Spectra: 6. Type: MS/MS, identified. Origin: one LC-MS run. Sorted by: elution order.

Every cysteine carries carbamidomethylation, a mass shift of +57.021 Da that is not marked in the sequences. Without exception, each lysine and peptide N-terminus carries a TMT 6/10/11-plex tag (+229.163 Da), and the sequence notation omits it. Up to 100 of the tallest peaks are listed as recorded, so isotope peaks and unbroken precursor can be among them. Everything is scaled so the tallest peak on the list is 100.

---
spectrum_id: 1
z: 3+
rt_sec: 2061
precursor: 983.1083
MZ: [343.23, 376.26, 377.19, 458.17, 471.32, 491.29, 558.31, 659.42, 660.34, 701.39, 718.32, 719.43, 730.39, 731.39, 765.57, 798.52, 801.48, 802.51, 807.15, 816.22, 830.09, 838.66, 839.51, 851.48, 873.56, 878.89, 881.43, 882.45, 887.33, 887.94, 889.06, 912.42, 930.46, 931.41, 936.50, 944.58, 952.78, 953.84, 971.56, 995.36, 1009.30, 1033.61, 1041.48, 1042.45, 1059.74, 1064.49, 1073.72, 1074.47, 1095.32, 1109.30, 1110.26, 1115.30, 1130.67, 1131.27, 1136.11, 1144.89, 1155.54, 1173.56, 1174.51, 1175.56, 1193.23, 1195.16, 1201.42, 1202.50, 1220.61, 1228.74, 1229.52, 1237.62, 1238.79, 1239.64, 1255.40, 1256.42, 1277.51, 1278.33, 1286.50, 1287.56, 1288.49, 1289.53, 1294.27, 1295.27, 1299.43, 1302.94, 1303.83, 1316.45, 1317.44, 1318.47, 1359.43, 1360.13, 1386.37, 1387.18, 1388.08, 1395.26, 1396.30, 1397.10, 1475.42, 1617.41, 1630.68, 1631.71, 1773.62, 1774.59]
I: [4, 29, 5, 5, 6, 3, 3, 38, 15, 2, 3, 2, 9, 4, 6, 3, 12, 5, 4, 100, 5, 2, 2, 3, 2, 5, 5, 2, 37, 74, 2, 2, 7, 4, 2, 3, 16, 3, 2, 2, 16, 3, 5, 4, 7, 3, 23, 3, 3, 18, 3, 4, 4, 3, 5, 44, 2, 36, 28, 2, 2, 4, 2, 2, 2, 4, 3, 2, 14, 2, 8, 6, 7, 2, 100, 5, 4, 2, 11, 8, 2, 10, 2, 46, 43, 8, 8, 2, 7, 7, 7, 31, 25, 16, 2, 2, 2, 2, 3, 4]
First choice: LQSCYCCDGREDGGEEAAPADK with an M+1 precursor
Reliability: near certain, 98%
Competing matches: -
Peak assignments: 1286.50 -> b21^2 | 816.22 -> y14^2 | 1316.45 -> b8 | 1144.89 -> b18^2 | 1317.44 -> b8 iso1 | 659.42 -> y4 | 887.33 -> b12^2 | 1173.56 -> y10 | 376.26 -> y1 | 1174.51 -> y10 iso1 | 1073.72 -> b16^2 | 1109.30 -> b17^2 | 1009.30 -> b15^2 | 660.34 -> y4 iso1 | 1238.79 -> y20^2 | 801.48 -> y6 | 1294.27 -> y21-NH3^2 | 1302.94 -> y21^2 | 730.39 -> y5 | 930.46 -> y7 | 471.32 -> b2 | 377.19 -> y1 iso1 | 802.51 -> y6 iso1 | 881.43 -> b5 | 931.41 -> y7 iso1 | 1195.16 -> y19^2 | 731.39 -> y5 iso1 | 1774.59 -> b12 iso1 | 343.23 -> b1 | 718.32 -> b4 | 491.29 -> y2 | 1773.62 -> b12 | 1033.61 -> y17^2 | 558.31 -> b3 | 1155.54 -> y10-H2O | 882.45 -> b5 iso1 | 873.56 -> y15^2 | 1201.42 -> b7 | 1631.71 -> y14 iso1 | 1202.50 -> b7 iso1 | 1630.68 -> y14 | 719.43 -> b4 iso1

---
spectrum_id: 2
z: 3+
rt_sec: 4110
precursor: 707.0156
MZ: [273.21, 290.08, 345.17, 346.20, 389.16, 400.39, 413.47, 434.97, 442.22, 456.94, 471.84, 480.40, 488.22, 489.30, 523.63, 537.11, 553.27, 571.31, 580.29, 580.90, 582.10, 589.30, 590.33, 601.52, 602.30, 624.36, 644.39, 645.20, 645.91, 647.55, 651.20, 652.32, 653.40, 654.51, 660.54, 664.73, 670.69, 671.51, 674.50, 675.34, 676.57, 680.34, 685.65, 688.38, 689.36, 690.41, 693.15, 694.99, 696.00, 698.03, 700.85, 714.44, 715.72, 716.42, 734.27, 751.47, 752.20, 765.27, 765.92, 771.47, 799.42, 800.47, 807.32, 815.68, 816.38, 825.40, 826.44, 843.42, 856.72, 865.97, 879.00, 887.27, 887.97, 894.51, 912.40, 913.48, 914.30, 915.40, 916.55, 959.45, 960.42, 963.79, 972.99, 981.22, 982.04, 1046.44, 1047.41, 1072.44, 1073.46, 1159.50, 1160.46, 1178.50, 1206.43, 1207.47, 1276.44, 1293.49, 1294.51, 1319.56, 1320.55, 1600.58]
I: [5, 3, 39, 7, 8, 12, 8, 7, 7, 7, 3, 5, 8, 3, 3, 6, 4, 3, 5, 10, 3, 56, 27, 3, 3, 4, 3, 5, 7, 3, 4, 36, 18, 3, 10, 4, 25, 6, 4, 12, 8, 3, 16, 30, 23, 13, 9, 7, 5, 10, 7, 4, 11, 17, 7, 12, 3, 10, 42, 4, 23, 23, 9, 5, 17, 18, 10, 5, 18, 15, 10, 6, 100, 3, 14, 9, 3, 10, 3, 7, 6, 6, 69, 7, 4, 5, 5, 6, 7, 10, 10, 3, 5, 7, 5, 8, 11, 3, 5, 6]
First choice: DPPLFCSCSHVTVVDR with an M+1 precursor
Reliability: near certain, 99%
Competing matches: -
Peak assignments: 589.30 -> y5 | 345.17 -> b1 | 652.32 -> b4 | 688.38 -> y6 | 590.33 -> y5 iso1 | 799.42 -> b5 | 825.40 -> y7 | 653.40 -> b4 iso1 | 816.38 -> b12^2 | 912.40 -> y8 | 400.39 -> b5^2 | 715.72 -> b10^2 | 660.54 -> y11^2 | 826.44 -> y7 iso1 | 1159.50 -> y10 | 765.27 -> b11^2 | 915.40 -> b14^2 | 913.48 -> y8 iso1 | 488.22 -> y4 | 1293.49 -> b9 | 389.16 -> y3 | 442.22 -> b2 | 456.94 -> y8^2 | 959.45 -> b6 | 1072.44 -> y9 | 1046.44 -> b7 | 1206.43 -> b8 | 580.29 -> y10^2 | 624.36 -> a4 | 771.47 -> a5 | 489.30 -> y4 iso1 | 290.08 -> y2 | 1319.56 -> y11

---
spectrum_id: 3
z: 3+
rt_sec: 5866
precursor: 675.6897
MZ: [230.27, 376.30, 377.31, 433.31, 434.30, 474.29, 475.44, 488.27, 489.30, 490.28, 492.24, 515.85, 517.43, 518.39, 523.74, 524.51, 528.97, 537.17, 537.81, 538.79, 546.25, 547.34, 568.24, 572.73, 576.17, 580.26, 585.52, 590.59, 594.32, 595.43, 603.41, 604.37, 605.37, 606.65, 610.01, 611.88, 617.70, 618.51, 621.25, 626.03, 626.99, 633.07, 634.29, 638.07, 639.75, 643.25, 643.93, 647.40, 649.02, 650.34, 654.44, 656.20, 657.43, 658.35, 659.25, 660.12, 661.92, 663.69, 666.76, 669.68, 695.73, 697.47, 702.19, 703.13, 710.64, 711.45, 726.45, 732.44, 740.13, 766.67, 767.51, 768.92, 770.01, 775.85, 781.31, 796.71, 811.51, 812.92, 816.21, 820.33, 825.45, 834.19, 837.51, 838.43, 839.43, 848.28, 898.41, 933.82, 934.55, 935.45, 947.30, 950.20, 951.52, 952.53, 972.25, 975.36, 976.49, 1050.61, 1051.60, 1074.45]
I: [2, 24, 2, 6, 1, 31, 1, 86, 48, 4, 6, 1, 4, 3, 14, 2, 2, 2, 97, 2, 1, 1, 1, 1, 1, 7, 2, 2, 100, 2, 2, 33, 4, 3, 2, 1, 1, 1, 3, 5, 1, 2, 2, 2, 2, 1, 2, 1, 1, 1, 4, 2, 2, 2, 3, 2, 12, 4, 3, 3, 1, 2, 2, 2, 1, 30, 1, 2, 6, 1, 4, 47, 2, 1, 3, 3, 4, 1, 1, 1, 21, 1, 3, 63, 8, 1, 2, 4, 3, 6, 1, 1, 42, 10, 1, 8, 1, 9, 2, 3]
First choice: FN[+0.9840]ECGHVLYADIK
Reliability: near certain, 98%
Competing matches: -
Precursor mass error: +1.5 ppm
Peak assignments: 594.32 -> y8^2 or b8^2 | 537.81 -> b7^2 | 488.27 -> b6^2 | 838.43 -> y5 | 489.30 -> y2 | 768.92 -> b11^2 | 951.52 -> y6 | 604.37 -> y3 | 474.29 -> b2-H2O | 711.45 -> b10^2 | 376.30 -> y1 | 952.53 -> y6 iso1 | 1050.61 -> y7 | 839.43 -> y5 iso1 | 975.36 -> b6 | 492.24 -> b2 | 490.28 -> y2 iso1 | 767.51 -> y11^2 | 605.37 -> y3 iso1 | 621.25 -> b3 | 934.55 -> y6-NH3 | 1074.45 -> b7 | 781.31 -> b4 | 1051.60 -> y7 iso1 | 976.49 -> b6 iso1 | 475.44 -> b2-H2O iso1

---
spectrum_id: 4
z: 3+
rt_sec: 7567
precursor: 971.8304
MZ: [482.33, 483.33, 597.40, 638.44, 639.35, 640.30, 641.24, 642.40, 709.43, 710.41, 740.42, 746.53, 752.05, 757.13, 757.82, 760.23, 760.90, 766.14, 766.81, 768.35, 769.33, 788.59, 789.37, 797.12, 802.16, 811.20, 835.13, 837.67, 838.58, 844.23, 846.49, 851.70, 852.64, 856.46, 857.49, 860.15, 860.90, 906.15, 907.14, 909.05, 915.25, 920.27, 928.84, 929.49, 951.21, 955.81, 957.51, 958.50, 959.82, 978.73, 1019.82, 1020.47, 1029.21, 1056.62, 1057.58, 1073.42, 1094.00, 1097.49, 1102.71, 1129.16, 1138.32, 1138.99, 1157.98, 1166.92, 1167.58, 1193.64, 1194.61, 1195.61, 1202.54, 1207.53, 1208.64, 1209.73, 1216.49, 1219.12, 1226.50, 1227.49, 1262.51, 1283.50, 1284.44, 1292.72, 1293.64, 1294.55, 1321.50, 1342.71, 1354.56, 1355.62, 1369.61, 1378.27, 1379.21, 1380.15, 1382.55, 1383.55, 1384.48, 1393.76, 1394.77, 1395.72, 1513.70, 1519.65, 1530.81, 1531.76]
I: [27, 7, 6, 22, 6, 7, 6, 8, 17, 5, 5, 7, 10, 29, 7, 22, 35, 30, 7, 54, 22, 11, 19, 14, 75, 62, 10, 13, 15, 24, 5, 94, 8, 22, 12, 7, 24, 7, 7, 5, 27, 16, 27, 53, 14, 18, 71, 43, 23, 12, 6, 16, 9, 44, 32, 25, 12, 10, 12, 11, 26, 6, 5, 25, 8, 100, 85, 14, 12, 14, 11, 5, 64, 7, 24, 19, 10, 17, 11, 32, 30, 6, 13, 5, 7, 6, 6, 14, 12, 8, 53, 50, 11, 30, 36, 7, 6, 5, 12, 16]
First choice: CSYQPTMEGVHTVHVTFAGVPIPR with an M+1 precursor
Reliability: near certain, 99%
Competing matches: -
Peak assignments: 1193.64 -> y11 | 1194.61 -> y11 iso1 | 957.51 -> y9 | 1216.49 -> b20^2 | 811.20 -> b12^2 or b20^3 | 768.35 -> b4 | 1382.55 -> b10 | 1383.55 -> b10 iso1 | 1056.62 -> y10 | 958.50 -> y9 iso1 | 1292.72 -> y12 | 1057.58 -> y10 iso1 | 1393.76 -> y13 | 1293.64 -> y12 iso1 | 766.14 -> y14^2 | 928.84 -> b14^2 | 482.33 -> y4 | 1138.32 -> b18^2 | 860.90 -> b13^2 | 844.23 -> y16^2 | 1226.50 -> b8 | 769.33 -> b4 iso1 | 856.46 -> y8 | 638.44 -> y6 | 760.23 -> b11^2 | 1227.49 -> b8 iso1 | 1283.50 -> b9 | 709.43 -> y7 | 978.73 -> b15^2 | 857.49 -> y8 iso1 | 1530.81 -> y14 | 1102.71 -> b17^2 | 1284.44 -> b9 iso1 | 1129.16 -> b18-H2O^2 | 1097.49 -> b7 | 1029.21 -> b16^2 | 1219.12 -> y22^2 | 640.30 -> b3 | 1354.56 -> a10 | 483.33 -> y4 iso1 | 639.35 -> y6 iso1 | 1369.61 -> b23^2 | 597.40 -> y11^2 | 710.41 -> y7 iso1 | 1519.65 -> b11

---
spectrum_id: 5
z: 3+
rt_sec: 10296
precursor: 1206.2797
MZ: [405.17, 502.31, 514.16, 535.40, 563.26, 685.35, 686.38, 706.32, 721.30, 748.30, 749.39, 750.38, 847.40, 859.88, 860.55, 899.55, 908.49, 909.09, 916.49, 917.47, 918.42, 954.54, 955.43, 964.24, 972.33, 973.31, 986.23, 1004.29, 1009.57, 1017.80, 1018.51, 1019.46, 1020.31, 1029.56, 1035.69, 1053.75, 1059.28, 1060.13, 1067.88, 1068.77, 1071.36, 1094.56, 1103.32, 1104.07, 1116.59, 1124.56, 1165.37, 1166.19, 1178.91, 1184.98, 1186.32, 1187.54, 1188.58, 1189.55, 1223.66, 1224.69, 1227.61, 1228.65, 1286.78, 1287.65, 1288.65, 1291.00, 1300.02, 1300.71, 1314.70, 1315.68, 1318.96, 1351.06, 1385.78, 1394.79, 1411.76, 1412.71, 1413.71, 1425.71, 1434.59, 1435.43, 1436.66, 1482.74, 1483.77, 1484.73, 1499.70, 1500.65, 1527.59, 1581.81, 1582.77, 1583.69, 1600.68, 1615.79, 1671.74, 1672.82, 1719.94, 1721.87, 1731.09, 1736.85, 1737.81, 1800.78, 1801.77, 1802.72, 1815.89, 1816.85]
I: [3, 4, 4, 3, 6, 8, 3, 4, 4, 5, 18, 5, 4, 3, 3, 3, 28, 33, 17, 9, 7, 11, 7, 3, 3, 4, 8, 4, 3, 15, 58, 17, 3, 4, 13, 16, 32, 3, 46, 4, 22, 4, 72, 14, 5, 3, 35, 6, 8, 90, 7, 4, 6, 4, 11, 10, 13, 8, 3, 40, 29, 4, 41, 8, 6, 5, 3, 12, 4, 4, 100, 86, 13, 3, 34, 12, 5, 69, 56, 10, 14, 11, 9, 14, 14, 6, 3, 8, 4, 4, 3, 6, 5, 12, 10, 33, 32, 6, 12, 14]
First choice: SM[+15.9949]VWPGDGLVPDTAEPHVAPSPTLPSTEDVIR with an M+1 precursor
Reliability: near certain, 99%
Competing matches: -
Peak assignments: 1411.76 -> y13 | 1412.71 -> y13 iso1 | 1103.32 -> b19^2 | 1482.74 -> y14 | 1018.51 -> b7 | 1483.77 -> y14 iso1 | 1067.88 -> b18^2 | 1300.02 -> y25^2 | 1287.65 -> b10 | 1165.37 -> y22^2 | 1434.59 -> y28^2 | 1800.78 -> b15 | 1059.28 -> y20^2 | 1801.77 -> b15 iso1 | 1288.65 -> b10 iso1 | 908.49 -> y17^2 | 749.39 -> b4 | 1019.46 -> b7 iso1 | 916.49 -> y8 | 1017.80 -> b17^2 | 1816.85 -> y17 iso1 | 1499.70 -> b12 | 1581.81 -> y15 | 1227.61 -> y11 | 1351.06 -> b24^2 | 1815.89 -> y17 | 1500.65 -> b12 iso1 | 917.47 -> y8 iso1 | 1527.59 -> y29^2 | 1228.65 -> y11 iso1 | 563.26 -> b3 | 1314.70 -> y12 | 1188.58 -> b9 | 750.38 -> b4 iso1 | 1116.59 -> y21^2 | 1315.68 -> y12 iso1 | 1385.78 -> y27^2 | 1189.55 -> b9 iso1 | 1672.82 -> b14 iso1 | 502.31 -> y4 | 1671.74 -> b14 | 1394.79 -> y13-NH3 | 1029.56 -> y9 | 859.88 -> y16^2 | 535.40 -> a3 | 1600.68 -> b13

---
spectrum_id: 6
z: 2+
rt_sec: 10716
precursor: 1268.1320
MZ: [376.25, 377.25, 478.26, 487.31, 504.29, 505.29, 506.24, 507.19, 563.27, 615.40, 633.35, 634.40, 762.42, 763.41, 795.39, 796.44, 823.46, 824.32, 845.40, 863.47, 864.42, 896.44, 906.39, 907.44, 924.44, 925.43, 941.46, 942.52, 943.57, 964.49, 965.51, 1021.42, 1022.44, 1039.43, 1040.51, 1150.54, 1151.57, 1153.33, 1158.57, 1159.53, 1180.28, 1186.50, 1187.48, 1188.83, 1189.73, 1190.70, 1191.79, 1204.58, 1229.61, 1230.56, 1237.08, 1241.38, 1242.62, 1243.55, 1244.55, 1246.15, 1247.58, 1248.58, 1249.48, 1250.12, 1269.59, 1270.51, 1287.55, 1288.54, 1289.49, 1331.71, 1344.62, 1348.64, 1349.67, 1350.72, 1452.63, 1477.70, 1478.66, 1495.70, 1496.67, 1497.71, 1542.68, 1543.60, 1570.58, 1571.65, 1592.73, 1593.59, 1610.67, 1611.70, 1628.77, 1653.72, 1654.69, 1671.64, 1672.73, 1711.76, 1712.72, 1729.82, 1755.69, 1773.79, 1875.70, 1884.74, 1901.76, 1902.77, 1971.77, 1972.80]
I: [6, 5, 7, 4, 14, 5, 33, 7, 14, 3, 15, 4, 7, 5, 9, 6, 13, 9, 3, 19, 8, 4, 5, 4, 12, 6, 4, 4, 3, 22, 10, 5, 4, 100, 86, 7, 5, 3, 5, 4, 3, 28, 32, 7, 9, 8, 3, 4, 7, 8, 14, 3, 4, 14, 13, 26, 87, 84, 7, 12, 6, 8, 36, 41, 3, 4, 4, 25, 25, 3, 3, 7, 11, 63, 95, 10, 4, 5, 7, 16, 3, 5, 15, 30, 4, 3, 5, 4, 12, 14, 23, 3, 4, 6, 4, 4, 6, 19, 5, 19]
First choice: FEGPYTDFTPWTTEEQK with an M+1 precursor
Reliability: near certain, 99%
Competing matches: -
Peak assignments: 1039.43 -> b7 | 1247.58 -> y8 | 1248.58 -> y8 iso1 | 1495.70 -> y10 | 1287.55 -> b9 | 506.24 -> b2 | 1186.50 -> b8 | 1348.64 -> y9 | 1349.67 -> y9 iso1 | 964.49 -> y6 | 863.47 -> y5 | 633.35 -> y3 | 1610.67 -> y11 | 563.27 -> b3 | 504.29 -> y2 | 1711.76 -> y12 | 823.46 -> b5 | 924.44 -> b6 | 1478.66 -> y10-NH3 | 965.51 -> y6 iso1 | 795.39 -> a5 | 824.32 -> b5 iso1 | 1270.51 -> b9-NH3 | 864.42 -> y5 iso1 | 1230.56 -> y8-NH3 | 1150.54 -> y7 | 762.42 -> y4 | 1229.61 -> y8-H2O | 507.19 -> b2 iso1 | 1477.70 -> y10-H2O | 478.26 -> a2 | 1570.58 -> b11 | 376.25 -> y1 | 1901.76 -> b14 | 925.43 -> b6 iso1 | 906.39 -> b6-H2O | 1151.57 -> y7 iso1 | 1021.42 -> b7-H2O | 505.29 -> y2 iso1 | 763.41 -> y4 iso1 | 1158.57 -> a8 | 896.44 -> a6 | 1671.64 -> b12 | 487.31 -> y2-NH3 | 907.44 -> b6-H2O iso1 | 634.40 -> y3 iso1 | 1331.71 -> y9-NH3 | 1542.68 -> a11 | 1653.72 -> b12-H2O | 1592.73 -> y11-H2O | 845.40 -> y5-H2O

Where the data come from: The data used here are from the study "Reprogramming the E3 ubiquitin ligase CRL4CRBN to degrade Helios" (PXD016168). Sample organism: Homo sapiens. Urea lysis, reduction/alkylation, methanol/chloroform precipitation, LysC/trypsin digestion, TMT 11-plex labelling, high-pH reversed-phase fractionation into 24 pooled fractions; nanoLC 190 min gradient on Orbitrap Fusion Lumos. Conditions of this sample: run type: fraction series; strain: Jurkat; material: cells; health: T-cell acute lymphoblastic leukemia cell line; time: 4 hours; tmt channels: vehicle (DMSO) x3, ALV1 1 µM, ALV2 1 µM; fraction: 6. Cleavage enzyme: trypsin. Note that the data were acquired on Orbitrap Fusion Lumos with CID fragmentation. Fragment m/z values are accurate only to about 0.5.